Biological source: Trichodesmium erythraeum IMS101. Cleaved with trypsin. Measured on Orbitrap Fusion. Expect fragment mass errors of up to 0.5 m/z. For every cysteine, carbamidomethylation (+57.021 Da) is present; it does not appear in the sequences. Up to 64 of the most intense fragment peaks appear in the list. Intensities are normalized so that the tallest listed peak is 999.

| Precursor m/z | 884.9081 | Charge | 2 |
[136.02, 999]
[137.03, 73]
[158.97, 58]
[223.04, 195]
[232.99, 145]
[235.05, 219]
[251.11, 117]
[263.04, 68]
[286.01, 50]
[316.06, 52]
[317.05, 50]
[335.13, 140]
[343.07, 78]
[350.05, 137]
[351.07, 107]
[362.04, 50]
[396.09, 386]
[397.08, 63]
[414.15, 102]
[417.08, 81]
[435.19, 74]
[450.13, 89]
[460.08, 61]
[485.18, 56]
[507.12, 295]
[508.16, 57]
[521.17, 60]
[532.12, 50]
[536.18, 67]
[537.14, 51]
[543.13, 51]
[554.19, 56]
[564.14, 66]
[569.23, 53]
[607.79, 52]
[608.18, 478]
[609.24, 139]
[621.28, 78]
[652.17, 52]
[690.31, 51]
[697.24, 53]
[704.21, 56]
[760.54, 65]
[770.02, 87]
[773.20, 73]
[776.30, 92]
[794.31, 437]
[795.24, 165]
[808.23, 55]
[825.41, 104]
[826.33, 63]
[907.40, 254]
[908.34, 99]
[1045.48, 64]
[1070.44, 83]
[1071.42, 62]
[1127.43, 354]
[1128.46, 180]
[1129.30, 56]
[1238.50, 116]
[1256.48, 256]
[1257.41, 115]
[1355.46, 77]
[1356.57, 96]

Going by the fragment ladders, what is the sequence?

A neutral mass of 1767.802 Da follows from the precursor at m/z 884.9081 with charge 2+.

Starting from water plus a proton (19.018), the y series reads from the C-terminus:
y ion 335.13: +316.11 = a gap that may be C(+57.02) + R (this step gives no order)
y ion 450.13: +115.00 = D
y ion 507.12: +56.99 = G
y ion 608.18: +101.06 = T
y ion 794.31: +186.13 = W
y ion 907.40: +113.09 = L/I
y ion 1070.44: +163.04 = Y
y ion 1127.43: +56.99 = G
y ion 1256.48: +129.05 = E
y ion 1355.46: +98.98 = V
Taking the last y ion from MH+ leaves 413.35 = a stretch that the mass alone does not identify

b ladder, read from the N-terminal end, beginning with a proton (1.007):
b2 251.11: +250.10 = a gap that may be H + L/I, or S + Y (this step gives no order)
b3 414.15: +163.04 = Y

Result: <250.10>YVEGYLWTGD<316.11>, incomplete where a mass is shown. L = Leu or Ile.

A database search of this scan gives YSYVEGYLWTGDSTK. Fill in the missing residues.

250.10: YS, 250.095 by calculation
316.11: STK, 316.175 by calculation
The whole peptide comes to 1767.799 Da, against 1767.802 measured.

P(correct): 99%
Marked peaks:
mz,ion
608.18,y6
794.31,y7
396.09,b3-H2O
1127.43,y10
507.12,y5
1256.48,y11
907.40,y8
223.04,a2
1128.46,y10 iso1
795.24,y7 iso1
232.99,b2-H2O
335.13,y3
609.24,y6 iso1
251.11,b2
1238.50,y11-H2O
1257.41,y11 iso1
414.15,b3
908.34,y8 iso1
776.30,y7-H2O
450.13,y4
1070.44,y9
1355.46,y12
564.14,y10²⁺
1071.42,y9 iso1
158.97,imm(W)
508.16,y5 iso1
485.18,a4